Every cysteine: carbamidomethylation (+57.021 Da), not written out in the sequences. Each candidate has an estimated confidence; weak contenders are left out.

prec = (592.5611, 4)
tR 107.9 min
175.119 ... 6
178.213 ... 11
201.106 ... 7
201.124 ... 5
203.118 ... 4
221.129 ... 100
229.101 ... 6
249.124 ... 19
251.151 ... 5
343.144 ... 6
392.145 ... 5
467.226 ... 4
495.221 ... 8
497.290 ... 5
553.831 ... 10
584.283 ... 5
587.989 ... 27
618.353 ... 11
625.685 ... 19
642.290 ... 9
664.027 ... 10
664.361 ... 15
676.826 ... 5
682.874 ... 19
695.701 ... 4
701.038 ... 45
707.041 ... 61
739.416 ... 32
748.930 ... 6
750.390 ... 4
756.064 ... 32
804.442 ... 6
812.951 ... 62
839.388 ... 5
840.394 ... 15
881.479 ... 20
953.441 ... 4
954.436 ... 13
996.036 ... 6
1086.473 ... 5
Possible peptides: {"TFEDLHFLEELQLGHNRIR": "99%"}
Elemental formula: C106H163N31O31 | Calculated mass: 2366.2131 Da | Cleavages seen: 12 of 18 | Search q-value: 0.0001
Fragment ions: 175.119 [y1], 221.129 [a2], 249.124 [b2], 251.151 [internal LH], 392.145 [internal FED], 495.221 [internal EDLH], 497.290 [y8^2+], 553.831 [y9^2+], 587.989 [y14^3+], 618.353 [y10^2+], 625.685 [y15^3+], 664.027 [y16^3+], 664.361 [y16^3+ isotope], 682.874 [y11^2+], 707.041 [y17^3+], 739.416 [y12^2+], 756.064 [y18^3+], 804.442 [y13-NH3^2+], 812.951 [y13^2+], 881.479 [y14^2+]

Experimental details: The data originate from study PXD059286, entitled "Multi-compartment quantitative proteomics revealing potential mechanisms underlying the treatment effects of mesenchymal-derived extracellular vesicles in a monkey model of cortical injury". Sample species: Macaca mulatta. Sample details: material: depleted plasma; health: cortical injury of primary motor cortex; time: 14 days after injury (before second infusion). The proteins were cleaved with trypsin. How were the spectra acquired? On Orbitrap Fusion Lumos, using HCD.